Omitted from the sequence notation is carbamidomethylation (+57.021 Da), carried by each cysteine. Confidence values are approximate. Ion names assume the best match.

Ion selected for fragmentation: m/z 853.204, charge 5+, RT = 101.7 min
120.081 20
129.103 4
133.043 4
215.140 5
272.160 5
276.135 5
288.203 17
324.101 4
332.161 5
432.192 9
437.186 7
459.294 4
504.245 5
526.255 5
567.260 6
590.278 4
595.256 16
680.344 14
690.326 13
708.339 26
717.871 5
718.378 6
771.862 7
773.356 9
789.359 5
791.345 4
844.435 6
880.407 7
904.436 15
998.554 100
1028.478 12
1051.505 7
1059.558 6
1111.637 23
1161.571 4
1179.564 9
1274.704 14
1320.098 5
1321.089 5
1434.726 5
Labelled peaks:
  288.203 y_2
  773.356 y_6
  1161.571 y_9
  1320.098 y_23 2+
  880.407 y_23 3+
  1028.478 y_27 3+
  791.345 b_6
  904.436 b_7
  1051.505 b_8
  526.255 b_8 2+
  1179.564 b_9
  590.278 b_9 2+
  332.161 internal PSF
  120.081 Imm-F
  133.043 Imm-C(cam)
ID: FRCPETLFQPSFIGMESAGIHETTYNSIM[Oxidation]KCD[Dehydrated]IDIR 15%; else FRCPETLFQPSFIGMESAGIHETTYNSIM[Oxidation]KCDID[Dehydrated]IR 15%
Precursor neutral mass: 4260.984 Da

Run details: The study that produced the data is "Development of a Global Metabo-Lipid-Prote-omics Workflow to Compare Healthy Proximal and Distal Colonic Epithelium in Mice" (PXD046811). Sample origin: Mus musculus. Experimental condition: genotype: wild type; health: healthy. Digested with trypsin. The instrument was Q Exactive HF-X, and the fragmentation method was HCD.